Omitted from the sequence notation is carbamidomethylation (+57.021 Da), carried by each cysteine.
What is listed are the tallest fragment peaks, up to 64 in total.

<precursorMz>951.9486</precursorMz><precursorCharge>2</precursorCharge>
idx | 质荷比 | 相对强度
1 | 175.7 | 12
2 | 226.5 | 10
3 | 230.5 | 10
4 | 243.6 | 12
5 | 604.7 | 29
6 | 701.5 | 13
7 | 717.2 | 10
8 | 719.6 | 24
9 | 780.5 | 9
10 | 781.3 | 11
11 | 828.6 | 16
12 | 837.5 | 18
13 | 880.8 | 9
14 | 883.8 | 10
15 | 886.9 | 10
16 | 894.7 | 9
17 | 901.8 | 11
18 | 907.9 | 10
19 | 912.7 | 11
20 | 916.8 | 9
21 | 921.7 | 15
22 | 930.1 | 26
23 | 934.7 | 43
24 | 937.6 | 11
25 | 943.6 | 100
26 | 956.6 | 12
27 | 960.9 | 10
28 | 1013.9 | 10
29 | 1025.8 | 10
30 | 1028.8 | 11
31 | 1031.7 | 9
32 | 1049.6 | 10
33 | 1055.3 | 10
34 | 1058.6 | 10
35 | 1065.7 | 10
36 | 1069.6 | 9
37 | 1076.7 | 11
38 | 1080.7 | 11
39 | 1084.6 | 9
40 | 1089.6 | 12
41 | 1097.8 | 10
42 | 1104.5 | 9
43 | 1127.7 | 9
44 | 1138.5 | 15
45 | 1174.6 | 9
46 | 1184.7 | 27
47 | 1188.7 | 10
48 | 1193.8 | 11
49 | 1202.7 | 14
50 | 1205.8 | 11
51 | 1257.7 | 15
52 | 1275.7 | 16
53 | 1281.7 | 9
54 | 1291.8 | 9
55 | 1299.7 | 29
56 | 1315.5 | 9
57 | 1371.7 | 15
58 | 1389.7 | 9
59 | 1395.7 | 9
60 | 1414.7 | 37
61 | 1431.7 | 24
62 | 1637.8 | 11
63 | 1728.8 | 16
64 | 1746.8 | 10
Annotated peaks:
y5-H2O+: 701.5
y5+: 719.6
y12++: 780.5
y13++: 837.5
y14++: 901.8
b8+: 956.6
y8-H2O+: 1058.6
b9+: 1069.6
y8+: 1076.7
b10+: 1184.7
y9-NH3+: 1188.7
y9+: 1205.8
b11-H2O+: 1281.7
b11+: 1299.7
y11-NH3+: 1414.7
y11+: 1431.7
b14+: 1728.8
Best candidate: TQNKPEEELDDWSRR
Reliability: confident
Could also be: n/a
Matched intensity: 30% | Bonds covered: 11 of 14 | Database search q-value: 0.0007 | Species: Pogona vitticeps | Measured neutral mass: 1901.883 Da | Order not fixed by the main ion series: P5-E6, W12-R14

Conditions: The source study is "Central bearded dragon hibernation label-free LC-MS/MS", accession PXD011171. Organism of origin: Pogona vitticeps. The peptides come from proteins digested with trypsin. The mass spectrometer used for acquisition was Orbitrap Fusion Lumos. Fragments were measured at unit resolution, so match them within 0.5 m/z.